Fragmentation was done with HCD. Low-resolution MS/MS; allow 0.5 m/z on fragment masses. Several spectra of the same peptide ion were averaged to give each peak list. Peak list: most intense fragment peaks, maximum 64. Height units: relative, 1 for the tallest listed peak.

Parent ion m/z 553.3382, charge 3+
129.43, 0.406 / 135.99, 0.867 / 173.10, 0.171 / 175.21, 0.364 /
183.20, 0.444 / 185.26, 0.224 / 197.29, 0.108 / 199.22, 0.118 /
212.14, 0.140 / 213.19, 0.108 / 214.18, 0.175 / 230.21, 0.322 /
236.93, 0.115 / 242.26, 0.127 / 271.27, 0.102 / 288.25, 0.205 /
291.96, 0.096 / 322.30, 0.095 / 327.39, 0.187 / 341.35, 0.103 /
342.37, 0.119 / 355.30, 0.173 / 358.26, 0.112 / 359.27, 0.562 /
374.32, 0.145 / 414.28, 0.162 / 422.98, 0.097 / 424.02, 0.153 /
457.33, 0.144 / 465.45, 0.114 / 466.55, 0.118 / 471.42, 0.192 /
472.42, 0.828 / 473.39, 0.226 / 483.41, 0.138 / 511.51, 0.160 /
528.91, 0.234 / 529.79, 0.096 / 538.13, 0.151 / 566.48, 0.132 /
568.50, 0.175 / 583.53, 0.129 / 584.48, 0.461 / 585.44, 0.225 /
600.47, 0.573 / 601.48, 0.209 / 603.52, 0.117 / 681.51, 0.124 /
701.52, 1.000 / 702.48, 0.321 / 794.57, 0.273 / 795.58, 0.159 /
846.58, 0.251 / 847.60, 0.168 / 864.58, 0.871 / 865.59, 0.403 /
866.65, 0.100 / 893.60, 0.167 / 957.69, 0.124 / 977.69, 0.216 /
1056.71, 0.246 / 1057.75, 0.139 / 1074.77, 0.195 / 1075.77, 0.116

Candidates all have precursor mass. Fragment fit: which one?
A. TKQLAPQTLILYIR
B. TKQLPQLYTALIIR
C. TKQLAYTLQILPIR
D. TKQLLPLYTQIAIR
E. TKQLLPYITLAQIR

It's D: TKQLLPLYTQIAIR.

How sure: high
Marked peaks: 175.21 = y1 | 288.25 = y2 | 359.27 = y3 | 472.42 = y4 | 600.47 = y5 | 701.52 = y6 | 864.58 = y7 | 977.69 = y8 | 1074.77 = y9 | 538.13 = y9++ | 230.21 = b2 | 358.26 = b3 | 471.42 = b4 | 584.48 = b5 | 681.51 = b6 | 794.57 = b7 | 957.69 = b8 | 271.27 = y2-NH3 | 846.58 = y7-H2O | 1056.71 = y9-H2O | 566.48 = b5-H2O | 135.99 = immonium Y | 473.39 = y4 M+1 | 585.44 = b5 M+1 | 601.48 = y5 M+1 | 702.48 = y6 M+1 | 795.58 = b7 M+1 | 847.60 = y7-H2O M+1 | 865.59 = y7 M+1 | 1057.75 = y9-H2O M+1 | 1075.77 = y9 M+1